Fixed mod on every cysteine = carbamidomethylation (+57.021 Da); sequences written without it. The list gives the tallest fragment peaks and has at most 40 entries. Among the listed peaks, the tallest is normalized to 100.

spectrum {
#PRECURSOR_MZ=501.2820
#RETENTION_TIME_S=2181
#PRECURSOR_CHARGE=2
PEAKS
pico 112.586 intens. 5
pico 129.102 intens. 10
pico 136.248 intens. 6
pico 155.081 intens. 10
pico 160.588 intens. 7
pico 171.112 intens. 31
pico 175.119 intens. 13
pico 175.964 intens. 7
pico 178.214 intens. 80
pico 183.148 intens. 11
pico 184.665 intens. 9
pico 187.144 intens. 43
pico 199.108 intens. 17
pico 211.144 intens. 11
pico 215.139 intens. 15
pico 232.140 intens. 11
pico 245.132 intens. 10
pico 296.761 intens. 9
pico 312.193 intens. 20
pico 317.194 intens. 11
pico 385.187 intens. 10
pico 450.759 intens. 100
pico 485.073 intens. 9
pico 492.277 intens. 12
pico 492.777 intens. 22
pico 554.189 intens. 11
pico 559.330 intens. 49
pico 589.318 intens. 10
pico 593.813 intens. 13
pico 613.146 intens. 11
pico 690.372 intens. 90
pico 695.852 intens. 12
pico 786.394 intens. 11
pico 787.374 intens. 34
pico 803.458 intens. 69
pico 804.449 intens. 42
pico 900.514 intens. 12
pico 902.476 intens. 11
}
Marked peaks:
y1+ +R: 175.119
y3+ +AA: 317.194
y4+ +K[GG]: 559.330
y5+ +M: 690.372
y6+ +L: 803.458
y7+ +P: 900.514
y7++: 450.759
b2+ +TP: 199.108
b3+ +L: 312.193
a2+: 171.112
parent-H2O++: 492.277
internal PL-CO: 183.148
internal PL: 211.144
internal LM: 245.132
Putative IDs:
#1 TPLMK[GG]AAR - near certain, 99%
Molecular formula: C42H76N14O12S
Cleavages seen: 6 of 7
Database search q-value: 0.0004
Neutral mass: 1000.549 Da

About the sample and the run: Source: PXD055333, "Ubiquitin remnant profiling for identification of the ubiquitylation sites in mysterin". Derived from Homo sapiens. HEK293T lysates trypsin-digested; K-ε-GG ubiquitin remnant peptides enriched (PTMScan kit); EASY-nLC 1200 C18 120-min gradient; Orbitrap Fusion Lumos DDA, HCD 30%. Sample details: strain: HEK293T; material: cells; genotype: mysterin RING finger mutant (H4014N) overexpression; extract: K-ε-GG ubiquitin remnant peptide enrichment. Digestion: trypsin. Mass spectrometer Orbitrap Fusion Lumos, fragmentation HCD.